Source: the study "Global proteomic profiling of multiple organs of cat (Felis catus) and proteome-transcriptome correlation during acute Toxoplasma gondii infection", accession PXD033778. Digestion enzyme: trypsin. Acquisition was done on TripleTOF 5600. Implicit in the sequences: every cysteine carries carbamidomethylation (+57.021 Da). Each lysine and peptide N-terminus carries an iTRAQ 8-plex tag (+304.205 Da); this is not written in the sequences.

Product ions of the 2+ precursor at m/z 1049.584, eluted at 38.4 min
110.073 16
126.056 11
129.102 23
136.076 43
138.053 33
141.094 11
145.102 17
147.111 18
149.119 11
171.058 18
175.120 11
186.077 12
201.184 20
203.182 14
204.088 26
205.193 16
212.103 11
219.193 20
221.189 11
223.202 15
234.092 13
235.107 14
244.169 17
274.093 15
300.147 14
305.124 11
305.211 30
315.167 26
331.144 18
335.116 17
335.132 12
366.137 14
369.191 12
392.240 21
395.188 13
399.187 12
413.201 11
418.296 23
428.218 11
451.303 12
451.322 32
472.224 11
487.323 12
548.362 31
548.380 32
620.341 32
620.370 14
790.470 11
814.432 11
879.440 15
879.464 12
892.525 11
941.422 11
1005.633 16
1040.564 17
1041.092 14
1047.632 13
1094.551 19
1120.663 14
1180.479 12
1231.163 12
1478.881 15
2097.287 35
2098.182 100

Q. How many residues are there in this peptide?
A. Its length is 14 residues.

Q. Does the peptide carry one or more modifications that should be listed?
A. No, nothing to report.

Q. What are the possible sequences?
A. ISMQDVDLSLGSPK [99%]

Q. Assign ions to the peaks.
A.
451.322,y1
548.380,y2
1005.633,y7
1120.663,y8
418.296,b1
879.464,b5
487.323,b2-H2O
1041.092,prec-NH3^2
2098.182,prec